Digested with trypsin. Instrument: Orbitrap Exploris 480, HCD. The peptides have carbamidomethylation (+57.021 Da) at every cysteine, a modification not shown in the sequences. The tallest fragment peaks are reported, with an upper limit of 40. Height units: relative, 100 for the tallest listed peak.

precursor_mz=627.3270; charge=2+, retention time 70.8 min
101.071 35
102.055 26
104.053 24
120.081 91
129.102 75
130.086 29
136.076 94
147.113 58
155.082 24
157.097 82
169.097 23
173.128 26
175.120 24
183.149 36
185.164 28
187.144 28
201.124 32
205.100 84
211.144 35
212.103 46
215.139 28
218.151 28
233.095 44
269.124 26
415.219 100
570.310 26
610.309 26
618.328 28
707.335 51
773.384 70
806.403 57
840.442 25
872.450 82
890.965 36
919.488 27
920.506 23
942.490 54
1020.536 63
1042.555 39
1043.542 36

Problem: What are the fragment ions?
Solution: 120.081: immonium F | 129.102: y(1)-H2O | 130.086: y(1)-NH3 | 136.076: immonium Y | 147.113: y(1) | 201.124: y(2)-NH3 | 212.103: b(2) | 218.151: y(2) | 269.124: b(3) | 570.310: y(11)^2+ | 618.328: parent-H2O^2+ | 773.384: y(7) | 872.450: y(8) | 1042.555: y(10)

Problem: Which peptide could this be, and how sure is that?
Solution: NPGIVSAFSYAK [99%]

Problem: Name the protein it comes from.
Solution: 2,3-bisphosphoglycerate-independent phosphoglycerate mutase (gpmI, A0A6N2X3N5, Bacteroides intestinalis), residues 93 to 104.

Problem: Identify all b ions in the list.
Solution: b2 and b3.

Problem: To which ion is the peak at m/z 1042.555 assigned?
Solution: The signal at m/z 1042.555 corresponds to y(10), namely the last 10 residues (GIVSAFSYAK), charge 1+.

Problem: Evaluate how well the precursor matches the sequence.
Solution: Using the theoretical m/z of 627.3299, one obtains an error of -4.6 ppm.